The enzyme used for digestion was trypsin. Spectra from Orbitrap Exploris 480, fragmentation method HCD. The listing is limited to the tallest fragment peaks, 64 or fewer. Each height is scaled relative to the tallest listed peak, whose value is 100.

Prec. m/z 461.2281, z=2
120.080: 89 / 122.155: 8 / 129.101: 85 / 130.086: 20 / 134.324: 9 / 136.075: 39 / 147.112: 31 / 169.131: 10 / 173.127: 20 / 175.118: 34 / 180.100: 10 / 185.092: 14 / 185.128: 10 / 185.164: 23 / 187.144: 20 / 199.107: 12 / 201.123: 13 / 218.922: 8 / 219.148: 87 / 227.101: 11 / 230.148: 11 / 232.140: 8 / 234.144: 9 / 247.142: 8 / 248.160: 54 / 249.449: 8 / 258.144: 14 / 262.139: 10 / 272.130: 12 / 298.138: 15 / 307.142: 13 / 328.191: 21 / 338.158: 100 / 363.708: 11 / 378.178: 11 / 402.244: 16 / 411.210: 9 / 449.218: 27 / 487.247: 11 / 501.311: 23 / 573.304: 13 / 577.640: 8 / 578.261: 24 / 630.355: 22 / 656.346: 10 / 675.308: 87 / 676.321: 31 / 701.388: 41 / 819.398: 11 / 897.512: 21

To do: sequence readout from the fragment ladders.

Precursor m/z 461.2281 at 2+ works out to 920.442 Da neutral mass.

y ladder (C-terminus first), start = water + proton (19.018):
y1 147.112: +128.094 = K
y2 307.142: +160.030 = C(+57.02)
y3 378.178: +71.036 = A
y4 449.218: +71.040 = A
y5 578.261: +129.043 = E
y6 675.308: +97.047 = P
From the final y ion to the whole peptide (MH+): 246.14 = perhaps F + V (order unknown)

Together the steps give {246.14}PEAAC[Carbamidomethyl]K, with each open stretch written as its mass.

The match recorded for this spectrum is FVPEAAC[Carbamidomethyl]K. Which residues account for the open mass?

Gap 246.14 -> FV (246.137)
Peptide mass: 920.443 Da (calculated).

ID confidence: 0.99
What each peak is: 147.11 (y1), 307.14 (y2), 378.18 (y3), 449.22 (y4), 578.26 (y5), 675.31 (y6), 338.16 (y6(2+)), 247.14 (b2), 129.10 (y1-H2O), 130.09 (y1-NH3), 219.15 (a2), 199.11 (int. PE-CO), 227.10 (int. PE), 298.14 (int. PEA), 120.08 (imm F)